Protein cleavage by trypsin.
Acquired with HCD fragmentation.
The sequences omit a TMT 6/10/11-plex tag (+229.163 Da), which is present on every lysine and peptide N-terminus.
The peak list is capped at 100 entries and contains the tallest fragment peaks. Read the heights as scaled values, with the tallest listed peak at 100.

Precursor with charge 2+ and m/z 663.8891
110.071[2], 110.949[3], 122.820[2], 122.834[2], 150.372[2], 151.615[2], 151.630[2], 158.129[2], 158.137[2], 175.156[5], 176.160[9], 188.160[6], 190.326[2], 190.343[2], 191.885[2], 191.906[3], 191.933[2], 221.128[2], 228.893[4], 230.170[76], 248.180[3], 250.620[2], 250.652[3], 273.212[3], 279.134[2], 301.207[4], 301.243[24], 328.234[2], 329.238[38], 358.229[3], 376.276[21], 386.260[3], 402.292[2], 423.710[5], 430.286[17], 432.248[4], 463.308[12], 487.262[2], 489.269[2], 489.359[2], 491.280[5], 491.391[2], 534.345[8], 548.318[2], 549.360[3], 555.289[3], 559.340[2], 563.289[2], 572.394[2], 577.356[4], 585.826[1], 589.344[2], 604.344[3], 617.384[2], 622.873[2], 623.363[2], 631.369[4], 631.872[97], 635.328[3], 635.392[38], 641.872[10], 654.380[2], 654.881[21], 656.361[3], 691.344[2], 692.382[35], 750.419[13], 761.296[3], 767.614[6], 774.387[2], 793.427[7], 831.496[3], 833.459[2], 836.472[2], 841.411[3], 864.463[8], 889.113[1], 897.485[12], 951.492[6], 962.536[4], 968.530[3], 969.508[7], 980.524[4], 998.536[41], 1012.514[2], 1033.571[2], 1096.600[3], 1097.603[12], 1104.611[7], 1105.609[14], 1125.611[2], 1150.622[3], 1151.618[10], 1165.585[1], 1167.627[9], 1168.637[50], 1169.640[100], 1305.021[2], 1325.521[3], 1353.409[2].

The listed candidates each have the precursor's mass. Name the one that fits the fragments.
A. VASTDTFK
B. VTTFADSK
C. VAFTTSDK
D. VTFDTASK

Answer: D
The matched b and y ions number 4 for A, 8 for B, 5 for C and 14 for D.

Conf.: high
Ions assigned: 230.170 cleaved tag, 301.243 a1, 329.238 b1, 376.276 y1, 402.292 a2, 430.286 b2, 463.308 y2, 534.345 y3, 549.360 a3, 559.340 b3-H2O, 577.356 b3, 617.384 y4-H2O, 635.392 y4, 654.881 parent-H2O++, 692.382 b4, 750.419 y5, 793.427 b5, 836.472 a6, 864.463 b6, 897.485 y6, 951.492 b7, 980.524 y7-H2O, 998.536 y7